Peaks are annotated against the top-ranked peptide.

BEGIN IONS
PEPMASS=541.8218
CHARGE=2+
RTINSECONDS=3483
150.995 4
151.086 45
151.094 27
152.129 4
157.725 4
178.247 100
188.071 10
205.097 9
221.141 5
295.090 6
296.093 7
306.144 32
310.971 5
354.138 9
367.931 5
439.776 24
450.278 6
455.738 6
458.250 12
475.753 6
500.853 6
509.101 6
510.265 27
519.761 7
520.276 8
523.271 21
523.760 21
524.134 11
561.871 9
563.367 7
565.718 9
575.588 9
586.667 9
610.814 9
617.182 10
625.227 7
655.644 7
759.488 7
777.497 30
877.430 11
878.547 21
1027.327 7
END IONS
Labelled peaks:
306.144 y2
777.497 b7
439.776 b8^2+
878.547 b8
205.097 y1
520.276 y4
759.488 b7-H2O
563.367 b5
450.278 b4
Putative peptide: KIHALTITW
How sure: firm, 99%
Competing matches: n/a
Chemical formula: C52H83N13O12
Error: +0.6 ppm
Bonds covered: 4 of 8
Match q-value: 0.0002
From protein: Nardilysin (NRDC, O43847)
Location: 436-444
Species: Homo sapiens
Precursor neutral mass: 1081.629 Da
Stretches of unproven order: K1-A4, T6-I7

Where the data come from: The sample analysed here came from Homo sapiens. Recorded for this sample: material: CD34-enriched hematopoietic progenitor cells from mobilized blood; clinical group: benign (no hematological malignancy); extract: HLA class I peptides (W6/32 immunoaffinity); method: nano-LC-MS/MS, Orbitrap Fusion Lumos, CID, positive. The experiment did not involve protease digestion of the sample. Peptides were fragmented with CID.